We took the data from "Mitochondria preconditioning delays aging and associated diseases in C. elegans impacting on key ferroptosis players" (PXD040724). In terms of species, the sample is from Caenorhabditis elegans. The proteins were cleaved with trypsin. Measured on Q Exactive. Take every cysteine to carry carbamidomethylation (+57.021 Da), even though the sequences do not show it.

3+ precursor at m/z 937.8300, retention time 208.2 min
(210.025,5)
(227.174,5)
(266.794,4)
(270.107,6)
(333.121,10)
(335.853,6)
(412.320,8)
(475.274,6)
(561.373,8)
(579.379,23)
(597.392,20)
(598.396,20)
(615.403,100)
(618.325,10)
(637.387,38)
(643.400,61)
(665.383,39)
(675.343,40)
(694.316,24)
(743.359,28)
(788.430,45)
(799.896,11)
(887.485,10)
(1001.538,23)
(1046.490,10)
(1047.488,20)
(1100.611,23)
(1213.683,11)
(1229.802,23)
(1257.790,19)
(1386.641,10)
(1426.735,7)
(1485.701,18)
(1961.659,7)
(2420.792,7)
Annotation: y6 = 618.325 | y7 = 675.343 | y8 = 788.430 | y9 = 887.485 | y10 = 1001.538 | y11 = 1100.611 | y12 = 1213.683 | b10 = 1046.490 | b14 = 1386.641 | b15 = 1485.701 | internal PDG = 270.107
Candidate: TPWGFGVTEAPDGAVLIVNVIGGSLADR
P(correct): 90%
Also possible: none close
Modifications: none
Precursor mass error: +2.8 ppm
Share of listed intensity explained: 29%
Cleavages seen: 10 of 27
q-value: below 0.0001
From protein: PDZ and LIM domain protein Zasp (alp-1, G5EFL5)
Organism: Caenorhabditis elegans
Precursor neutral mass: 2810.468 Da
Order taken from the database: T1-A10, P11-A14, G23-R28